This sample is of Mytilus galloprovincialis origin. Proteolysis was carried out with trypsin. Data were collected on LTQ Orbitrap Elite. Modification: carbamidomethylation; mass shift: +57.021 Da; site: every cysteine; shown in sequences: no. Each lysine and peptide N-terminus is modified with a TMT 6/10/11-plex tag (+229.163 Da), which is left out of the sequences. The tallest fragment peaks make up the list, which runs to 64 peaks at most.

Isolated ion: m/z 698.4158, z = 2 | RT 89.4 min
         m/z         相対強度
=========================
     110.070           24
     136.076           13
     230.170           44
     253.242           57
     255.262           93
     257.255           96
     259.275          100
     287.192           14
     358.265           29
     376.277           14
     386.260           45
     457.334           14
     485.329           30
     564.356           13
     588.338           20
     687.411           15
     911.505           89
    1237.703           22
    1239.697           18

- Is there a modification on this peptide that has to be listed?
  No, there is none to report.

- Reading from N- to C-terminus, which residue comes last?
  Lysine [K].

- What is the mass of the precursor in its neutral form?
  1394.817 Da, the result of (m/z minus 1.00728) times 2.

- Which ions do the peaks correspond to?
  y1 = 376.277, y3 = 564.356, y6 = 911.505, b1 = 287.192, b2 = 386.260, b3 = 485.329, a2 = 358.265, a3 = 457.334, immonium Y = 136.076, cleaved tag = 230.170

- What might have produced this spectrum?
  {"GVVPSYSTK": "firm, 99%"}